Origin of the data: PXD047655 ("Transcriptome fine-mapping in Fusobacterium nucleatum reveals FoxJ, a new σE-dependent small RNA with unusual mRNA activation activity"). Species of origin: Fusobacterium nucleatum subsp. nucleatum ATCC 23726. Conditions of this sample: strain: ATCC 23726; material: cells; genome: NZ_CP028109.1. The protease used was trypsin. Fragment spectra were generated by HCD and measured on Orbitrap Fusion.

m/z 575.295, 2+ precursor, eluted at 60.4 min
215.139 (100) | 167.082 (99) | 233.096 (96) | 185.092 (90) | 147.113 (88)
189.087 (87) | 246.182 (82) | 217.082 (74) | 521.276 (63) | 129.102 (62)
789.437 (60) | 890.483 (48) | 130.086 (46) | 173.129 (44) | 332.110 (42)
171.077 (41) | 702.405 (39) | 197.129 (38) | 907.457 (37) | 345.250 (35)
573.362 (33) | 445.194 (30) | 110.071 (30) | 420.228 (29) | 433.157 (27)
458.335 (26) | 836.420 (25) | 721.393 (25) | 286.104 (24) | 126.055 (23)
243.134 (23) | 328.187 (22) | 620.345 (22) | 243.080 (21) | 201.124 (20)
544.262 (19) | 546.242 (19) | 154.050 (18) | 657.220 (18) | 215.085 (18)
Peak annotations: {"a2": 215.139, "y1": 147.113, "y4": 521.276, "y1-H2O": 129.102, "y1-NH3": 130.086, "y8": 907.457, "y3": 420.228, "y7": 836.420, "y6": 721.393, "b2": 243.134, "y5": 620.345}
Likeliest peptide: ELADTVTC[+57.0215]IK - 0.99
Molecular formula: C48H84N12O18S | Intensity explained: 30% | Backbone bonds with an ion: 7 of 9 | Protein: ABC transporter, ATP-binding protein (HMPREF0397_1685, D5REQ0) | Species: Fusobacterium nucleatum
Apparently also in the isolation window: EMTSEDLVVK/2 at m/z 575.79, with y2 246.182, y3 345.250, y4 458.335, y5 573.362, y6 702.405, y7 789.437, y8 890.483